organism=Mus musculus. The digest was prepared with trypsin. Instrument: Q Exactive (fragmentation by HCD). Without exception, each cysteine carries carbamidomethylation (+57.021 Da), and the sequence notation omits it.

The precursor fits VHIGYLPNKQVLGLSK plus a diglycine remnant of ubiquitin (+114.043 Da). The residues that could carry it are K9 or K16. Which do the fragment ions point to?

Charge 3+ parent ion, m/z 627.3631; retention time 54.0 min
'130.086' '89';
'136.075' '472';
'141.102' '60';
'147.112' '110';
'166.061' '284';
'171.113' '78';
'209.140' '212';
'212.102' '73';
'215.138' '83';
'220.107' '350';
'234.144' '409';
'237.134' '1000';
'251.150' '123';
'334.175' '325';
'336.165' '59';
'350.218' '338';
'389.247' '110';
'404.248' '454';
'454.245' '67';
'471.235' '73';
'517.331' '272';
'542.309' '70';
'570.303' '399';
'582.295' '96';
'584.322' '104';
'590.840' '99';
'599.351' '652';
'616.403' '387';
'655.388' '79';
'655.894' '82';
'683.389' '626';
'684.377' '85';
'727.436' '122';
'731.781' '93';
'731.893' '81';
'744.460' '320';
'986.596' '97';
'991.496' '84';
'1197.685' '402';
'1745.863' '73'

Checked against y2 at 234.144, y4 at 404.248 and y6 at 616.403: K9 fits, no fit for K16. The modification is assigned to K9: VHIGYLPNK[+114.0429]QVLGLSK.

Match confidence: 0.99
Annotated peaks:
y1-NH3	130.09
Y immonium	136.08
y1	147.11
internal IG	171.11
a2	209.14
internal PN	212.10
y2	234.14
b2	237.13
internal HI	251.15
internal IGY	334.18
b3	350.22
y4	404.25
internal HIGY	471.24
y5	517.33
y9-NH3^2	542.31
b5	570.30
internal PNK[+114.0429]Q	582.30
y10-NH3^2	590.84
y10^2	599.35
y6	616.40
a6	655.39
y11^2	655.89
b6	683.39
y7-NH3	727.44
y7	744.46
y8	986.60
y10	1197.69